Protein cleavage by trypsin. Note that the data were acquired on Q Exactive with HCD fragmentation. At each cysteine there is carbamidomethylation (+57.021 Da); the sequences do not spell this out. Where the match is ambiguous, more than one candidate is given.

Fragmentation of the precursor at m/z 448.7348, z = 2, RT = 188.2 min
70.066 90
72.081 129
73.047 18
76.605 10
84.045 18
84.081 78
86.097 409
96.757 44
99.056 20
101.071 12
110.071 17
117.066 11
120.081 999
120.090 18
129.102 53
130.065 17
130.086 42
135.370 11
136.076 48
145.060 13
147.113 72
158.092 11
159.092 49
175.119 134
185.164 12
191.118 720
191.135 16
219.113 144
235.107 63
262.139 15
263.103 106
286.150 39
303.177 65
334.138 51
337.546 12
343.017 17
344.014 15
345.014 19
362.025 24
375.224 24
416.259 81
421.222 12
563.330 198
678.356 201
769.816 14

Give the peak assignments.
84.05	imm. Q-NH3
86.10	imm. L/I
101.07	imm. Q
120.08	imm. F
158.09	y1-NH3+
175.12	y1+
191.12	a2+
219.11	b2+
235.11	int FD-CO
263.10	int FD
286.15	y2-NH3+
303.18	y2+
334.14	b3+
416.26	y3+
563.33	y4+
678.36	y5+

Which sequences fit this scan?
AFDFLQR [secure, 99%]

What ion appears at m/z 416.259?
Assignment for m/z 416.259: y3+, i.e. the last 3 residues (LQR), charge 1+.